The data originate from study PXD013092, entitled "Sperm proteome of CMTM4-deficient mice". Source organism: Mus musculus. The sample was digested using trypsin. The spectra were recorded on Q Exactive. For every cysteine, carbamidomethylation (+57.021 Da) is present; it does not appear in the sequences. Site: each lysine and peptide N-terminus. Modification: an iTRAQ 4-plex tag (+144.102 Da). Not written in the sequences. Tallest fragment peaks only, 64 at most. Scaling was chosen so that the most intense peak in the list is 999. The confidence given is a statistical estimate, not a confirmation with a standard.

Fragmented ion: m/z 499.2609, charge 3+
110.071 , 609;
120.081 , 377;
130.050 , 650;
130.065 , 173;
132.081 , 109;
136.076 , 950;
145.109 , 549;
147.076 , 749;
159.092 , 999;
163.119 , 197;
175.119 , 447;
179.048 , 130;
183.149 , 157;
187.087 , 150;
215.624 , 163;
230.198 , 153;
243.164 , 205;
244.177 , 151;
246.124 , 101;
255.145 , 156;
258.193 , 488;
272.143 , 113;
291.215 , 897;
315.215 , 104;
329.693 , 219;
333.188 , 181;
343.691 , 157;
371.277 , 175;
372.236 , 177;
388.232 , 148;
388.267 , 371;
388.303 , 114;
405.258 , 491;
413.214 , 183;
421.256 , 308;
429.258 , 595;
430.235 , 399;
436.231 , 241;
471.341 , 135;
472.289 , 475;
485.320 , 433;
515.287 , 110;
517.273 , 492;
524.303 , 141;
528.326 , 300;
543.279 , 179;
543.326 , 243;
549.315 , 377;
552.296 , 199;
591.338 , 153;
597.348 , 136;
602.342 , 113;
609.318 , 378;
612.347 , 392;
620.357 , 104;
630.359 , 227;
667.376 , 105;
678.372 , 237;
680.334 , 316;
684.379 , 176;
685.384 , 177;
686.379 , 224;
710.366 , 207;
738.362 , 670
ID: VLDASWYSPGTR
Assignment confidence: 99%
Mods: only the fixed ones
Monoisotopic mass: 1494.7589 Da
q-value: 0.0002
Protein: Thiosulfate sulfurtransferase (Tst, P52196)
Residues: 31-42
Organism: Mus musculus
Order taken from the database: L2-D3, G10-T11
Fragment annotation:
175.12	y1
333.19	y3
215.62	y4²⁺
517.27	y5
680.33	y6
244.18	b1
472.29	b3
543.33	b4
630.36	b5
413.21	y4-NH3
612.35	b5-H2O
136.08	Y immonium
159.09	W immonium
145.11	intact tag